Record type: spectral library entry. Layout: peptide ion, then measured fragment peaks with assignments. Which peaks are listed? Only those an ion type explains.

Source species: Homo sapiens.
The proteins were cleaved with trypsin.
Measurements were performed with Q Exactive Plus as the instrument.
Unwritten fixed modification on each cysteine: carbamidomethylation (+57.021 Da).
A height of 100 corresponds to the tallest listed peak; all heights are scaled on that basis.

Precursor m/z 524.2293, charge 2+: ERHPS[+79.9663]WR
175.118 4 y1
269.123 4 b2-17
286.151 4 b2
332.669 2 y5-98(2+)
361.198 3 y2
410.718 11 y6-98(2+)
423.210 2 b3
475.240 100 precursor-98(2+)
527.272 8 y4-98
589.278 2 b5-98
664.330 6 y5-98
Est. probability: 99%

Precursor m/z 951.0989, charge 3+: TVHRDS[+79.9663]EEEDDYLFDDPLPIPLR
120.080 19 imm F
173.128 5 a2
175.118 17 y1
201.122 6 b2
213.085 6 DP internal
217.081 5 ED-28 internal
245.075 5 ED internal
288.203 4 y2
328.114 4 DDP internal
368.226 5 y3-17
385.254 25 y3
404.188 3 b7-98(2+)
424.217 27 YLF internal
595.390 46 y5
609.304 5 b5
639.734 12 b10(2+)
648.258 21 b11-98(2+)
697.243 65 b11(2+)
729.790 14 b12-98(2+)
778.778 14 b12(2+)
805.523 100 y7
1182.641 33 y10
Est. probability: 90%
Next best: T[+79.9663]VHRDSEEEDDYLFDDPLPIPLR (5%)